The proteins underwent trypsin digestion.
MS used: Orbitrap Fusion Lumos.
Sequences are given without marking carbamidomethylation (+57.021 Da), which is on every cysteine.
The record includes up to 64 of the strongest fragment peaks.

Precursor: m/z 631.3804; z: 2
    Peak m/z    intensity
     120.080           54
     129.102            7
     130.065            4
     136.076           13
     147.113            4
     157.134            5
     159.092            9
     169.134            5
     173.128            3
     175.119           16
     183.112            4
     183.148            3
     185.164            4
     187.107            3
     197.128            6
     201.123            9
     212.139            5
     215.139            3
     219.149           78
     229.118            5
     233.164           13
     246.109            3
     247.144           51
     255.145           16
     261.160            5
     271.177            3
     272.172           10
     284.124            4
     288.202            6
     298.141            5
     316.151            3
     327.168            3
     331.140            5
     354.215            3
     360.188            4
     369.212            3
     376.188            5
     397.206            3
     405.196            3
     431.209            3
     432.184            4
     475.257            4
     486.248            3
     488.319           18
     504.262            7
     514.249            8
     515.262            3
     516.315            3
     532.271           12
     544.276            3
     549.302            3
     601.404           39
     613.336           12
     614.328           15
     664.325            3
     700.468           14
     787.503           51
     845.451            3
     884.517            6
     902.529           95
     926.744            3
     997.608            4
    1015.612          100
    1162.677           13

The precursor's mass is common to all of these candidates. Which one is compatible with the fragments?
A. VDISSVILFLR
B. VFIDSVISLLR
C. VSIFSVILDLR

B. Matching b and y ions: 3 for A, 11 for B and 5 for C.

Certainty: almost certain, 99%
Peak annotations:
120.080  imm F
173.128  IS-CO internal
175.119  y1
183.112  IS-H2O internal
187.107  SV internal
201.123  IS internal
219.149  a2
229.118  ID internal
233.164  FI-CO internal
247.144  b2
261.160  FI internal
271.177  y2-NH3
288.202  y2
298.141  IDS-H2O internal
316.151  IDS internal
376.188  FID internal
475.257  b4
488.319  y4
544.276  b5-H2O
601.404  y5
700.468  y6
787.503  y7
884.517  y8-H2O
902.529  y8
997.608  y9-H2O
1015.612  y9
1162.677  y10